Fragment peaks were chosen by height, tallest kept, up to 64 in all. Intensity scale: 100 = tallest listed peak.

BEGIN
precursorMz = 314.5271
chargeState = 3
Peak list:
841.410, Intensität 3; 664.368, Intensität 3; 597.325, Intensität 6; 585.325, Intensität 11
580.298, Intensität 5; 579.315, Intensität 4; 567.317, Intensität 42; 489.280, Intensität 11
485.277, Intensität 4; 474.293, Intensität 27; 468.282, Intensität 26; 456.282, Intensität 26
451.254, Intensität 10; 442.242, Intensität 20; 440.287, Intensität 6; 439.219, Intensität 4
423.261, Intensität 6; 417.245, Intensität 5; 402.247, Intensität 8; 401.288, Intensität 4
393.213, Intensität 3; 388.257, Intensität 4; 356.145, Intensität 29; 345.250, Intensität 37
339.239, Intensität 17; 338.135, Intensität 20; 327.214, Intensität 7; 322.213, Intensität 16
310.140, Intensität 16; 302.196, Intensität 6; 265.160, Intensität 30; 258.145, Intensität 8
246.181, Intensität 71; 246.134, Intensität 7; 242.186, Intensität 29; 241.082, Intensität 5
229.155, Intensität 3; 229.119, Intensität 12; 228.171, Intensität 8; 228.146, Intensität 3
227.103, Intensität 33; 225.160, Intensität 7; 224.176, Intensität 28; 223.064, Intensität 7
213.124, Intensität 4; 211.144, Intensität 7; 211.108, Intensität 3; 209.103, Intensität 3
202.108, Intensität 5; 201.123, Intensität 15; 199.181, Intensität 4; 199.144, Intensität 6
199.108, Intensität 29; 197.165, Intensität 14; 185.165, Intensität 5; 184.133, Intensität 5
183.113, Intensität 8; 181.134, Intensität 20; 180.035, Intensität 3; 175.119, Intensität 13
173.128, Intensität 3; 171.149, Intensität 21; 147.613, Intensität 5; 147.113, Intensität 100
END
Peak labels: 147.113 (y_1); 171.149 (internal VV-28); 173.128 (y_3(2+)); 199.108 (internal PE-28); 199.144 (internal VV); 201.123 (internal EV-28); 211.108 (internal EV-18); 211.144 (internal LP); 224.176 (b_2-18); 225.160 (b_2-17); 227.103 (internal PE); 228.171 (y_2-18); 229.119 (internal EV); 229.155 (y_2-17); 242.186 (b_2); 246.181 (y_2); 322.213 (b_3-17); 338.135 (internal PEE-18); 339.239 (b_3); 345.250 (y_3); 356.145 (internal PEE); 440.287 (a_4); 451.254 (b_4-17); 456.282 (y_4-18); 468.282 (b_4); 474.293 (y_4); 579.315 (b_5-18); 580.298 (b_5-17); 585.325 (y_5-18); 597.325 (b_5)
Suggested sequence: KLPEEVVK
Conf.: firm
Not ruled out: none
Chemical formula: C43H76N10O13; Theoretical neutral mass: 940.5593 Da; Mass error: +0.1 ppm; Matched intensity: 68%; Bond coverage: 6 of 7; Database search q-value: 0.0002; Protein match: U5 small nuclear ribonucleoprotein 200 kDa helicase (Snrnp200, Q6P4T2); Observed mass: 940.559 Da; Stretches of unproven order: K1-L2

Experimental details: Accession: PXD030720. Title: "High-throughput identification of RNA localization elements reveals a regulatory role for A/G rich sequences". Origin (species): Mus musculus. Recorded for this sample: material: RNA pull-down eluate from differentiated neuronal cell lysate; extract: desthiobiotinylated RNA affinity purification. Protein cleavage by trypsin. Recorded on Q Exactive HF. These are deconvoluted peaks, so an ion of higher charge, the precursor included, can appear at its 1+ m/z.